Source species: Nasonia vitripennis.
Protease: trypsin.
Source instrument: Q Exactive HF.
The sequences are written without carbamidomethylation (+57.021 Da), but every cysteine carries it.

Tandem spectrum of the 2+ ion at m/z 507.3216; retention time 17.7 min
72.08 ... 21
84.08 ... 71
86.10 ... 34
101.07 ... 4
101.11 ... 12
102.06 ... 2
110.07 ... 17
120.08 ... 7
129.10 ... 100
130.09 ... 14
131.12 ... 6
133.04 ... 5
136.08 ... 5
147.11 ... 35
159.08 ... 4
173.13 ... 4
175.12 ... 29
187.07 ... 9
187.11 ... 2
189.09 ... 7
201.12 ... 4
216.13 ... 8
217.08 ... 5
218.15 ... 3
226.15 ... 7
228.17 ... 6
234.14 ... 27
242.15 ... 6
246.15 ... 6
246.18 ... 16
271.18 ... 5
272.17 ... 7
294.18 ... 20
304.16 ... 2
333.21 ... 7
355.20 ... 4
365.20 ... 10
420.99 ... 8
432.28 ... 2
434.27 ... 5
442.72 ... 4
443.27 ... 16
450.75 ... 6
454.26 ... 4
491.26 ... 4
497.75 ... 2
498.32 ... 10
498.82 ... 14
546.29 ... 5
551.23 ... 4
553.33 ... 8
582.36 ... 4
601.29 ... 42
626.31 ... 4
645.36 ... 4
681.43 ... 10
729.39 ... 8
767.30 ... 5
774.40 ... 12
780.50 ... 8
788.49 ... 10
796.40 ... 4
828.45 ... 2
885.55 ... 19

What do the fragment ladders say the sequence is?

The precursor at m/z 507.3216 with charge 2+ has a neutral mass of 1012.629 Da.

y series, read from the C-terminus, beginning at water plus a proton (19.018):
y1 147.11: +128.09 = K
y2 234.14: +87.03 = S
y3 333.21: +99.07 = V
y4 432.28: +99.07 = V
y(n) 788.49: +356.21 = a gap, left open
y(n) 885.55: +97.06 = P
Spacing between the final y ion and MH+: 128.09 = K

b ladder, read from the N-terminal end, beginning with a proton (1.007):
b2 226.15: +225.14 = perhaps K + P (order unknown)
b(n) 582.36: +356.21 = a gap, left open
b(n) 681.43: +99.07 = V
b(n) 780.50: +99.07 = V
What is left from the last b ion to MH+ less water: 215.13 = perhaps K + S (order unknown)

That gives KP[356.21]VVSK; these steps do not settle the rest.

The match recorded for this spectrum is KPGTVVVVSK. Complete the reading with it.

356.21 Da is GTVV, whose residues add up to 356.206.
Peptide mass: 1012.628 Da (calculated).

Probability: 99%
Explained peaks:
* 129.10 = y1-H2O
* 84.08 = imm K-NH3
* 147.11 = y1
* 234.14 = y2
* 72.08 = imm V
* 885.55 = y9
* 443.27 = y9++
* 130.09 = y1-NH3
* 101.11 = a1
* 788.49 = y8
* 681.43 = b7
* 498.32 = prec-H2O++
* 216.13 = y2-H2O
* 780.50 = b8
* 553.33 = PGTVVV internal
* 226.15 = b2
* 333.21 = y3
* 242.15 = b5++
* 434.27 = b9++
* 355.20 = PGTV internal
* 454.26 = PGTVV internal
* 582.36 = b6
* 432.28 = y4